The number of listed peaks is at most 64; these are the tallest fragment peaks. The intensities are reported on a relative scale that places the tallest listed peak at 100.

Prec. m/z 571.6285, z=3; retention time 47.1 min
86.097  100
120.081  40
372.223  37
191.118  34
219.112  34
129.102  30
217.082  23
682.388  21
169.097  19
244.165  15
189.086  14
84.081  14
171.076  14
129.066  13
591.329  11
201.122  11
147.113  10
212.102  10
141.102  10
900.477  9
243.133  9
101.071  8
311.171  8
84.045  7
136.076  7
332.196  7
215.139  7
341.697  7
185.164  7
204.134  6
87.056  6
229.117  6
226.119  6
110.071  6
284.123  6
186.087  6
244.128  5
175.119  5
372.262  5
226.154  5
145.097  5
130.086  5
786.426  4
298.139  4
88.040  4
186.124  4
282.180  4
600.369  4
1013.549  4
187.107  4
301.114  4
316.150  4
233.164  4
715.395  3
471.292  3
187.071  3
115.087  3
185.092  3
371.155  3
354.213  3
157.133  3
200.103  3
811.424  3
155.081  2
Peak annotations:
  86.10 imm(L/I)
  129.10 y1-H2O
  217.08 b2
  244.17 y2
  189.09 a2
  84.08 imm(K-NH3)
  591.33 y11^2
  147.11 y1
  900.48 y8
  87.06 imm(N)
  284.12 internal-DPA
  372.26 y3
  226.15 y2-H2O
  130.09 y1-NH3
  298.14 internal-DLS-H2O
  88.04 imm(D)
  282.18 internal-PAL
  600.37 y5
  301.11 internal-NAD
  316.15 internal-DLS
  715.40 y6
  371.16 internal-SDPA
Call: TDLSDPALNADLDKPK
Match confidence: 0.99
Alternative assignments: nothing close
Calculated monoisotopic mass: 1711.8628 Da
Explained intensity: 42%
Cleavages seen: 8 of 15
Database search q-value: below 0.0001
Protein: Translocon-associated protein subunit alpha (PANT1444_LOCUS7223, A0A7S0EDI2)
Residues: 32-47
Order not fixed by the main ion series: T1-D2, L3-D5, P6-L8, N9-A10, L12-D13
Looks chimeric with: AFLEPNVPAGK (2+, m/z 571.81): y2 204.13, b2 219.11, b3 332.20, y4 372.22, y5 471.29, y7 682.39, y8 811.42

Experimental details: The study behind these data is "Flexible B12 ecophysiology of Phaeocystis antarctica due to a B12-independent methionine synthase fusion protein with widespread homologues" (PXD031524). Species of origin: Phaeocystis antarctica. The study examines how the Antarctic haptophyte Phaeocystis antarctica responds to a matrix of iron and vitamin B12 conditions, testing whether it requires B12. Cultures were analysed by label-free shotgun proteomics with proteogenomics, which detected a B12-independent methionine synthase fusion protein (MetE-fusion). The proteins had been digested by trypsin. The data come from Q Exactive.